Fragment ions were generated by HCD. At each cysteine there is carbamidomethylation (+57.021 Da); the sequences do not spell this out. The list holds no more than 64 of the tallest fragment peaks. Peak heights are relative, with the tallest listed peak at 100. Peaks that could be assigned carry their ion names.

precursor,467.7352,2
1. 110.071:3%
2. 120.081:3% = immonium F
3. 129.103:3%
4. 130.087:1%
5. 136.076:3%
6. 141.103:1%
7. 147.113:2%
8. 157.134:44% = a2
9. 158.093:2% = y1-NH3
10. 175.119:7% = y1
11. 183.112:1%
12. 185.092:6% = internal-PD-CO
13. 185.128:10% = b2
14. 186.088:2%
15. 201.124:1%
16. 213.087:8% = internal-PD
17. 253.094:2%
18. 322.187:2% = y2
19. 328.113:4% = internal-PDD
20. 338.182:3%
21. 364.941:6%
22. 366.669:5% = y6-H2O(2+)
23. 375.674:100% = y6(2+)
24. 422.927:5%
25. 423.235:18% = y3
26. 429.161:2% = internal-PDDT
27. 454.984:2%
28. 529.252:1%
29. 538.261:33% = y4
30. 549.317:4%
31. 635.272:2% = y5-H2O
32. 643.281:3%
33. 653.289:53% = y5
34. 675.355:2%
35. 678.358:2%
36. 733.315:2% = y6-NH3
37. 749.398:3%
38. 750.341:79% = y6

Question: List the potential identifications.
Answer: ALPDDTFR - secure, 99%

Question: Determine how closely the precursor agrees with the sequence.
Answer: Since the calculated m/z is 467.7351, the error works out to +0.3 ppm.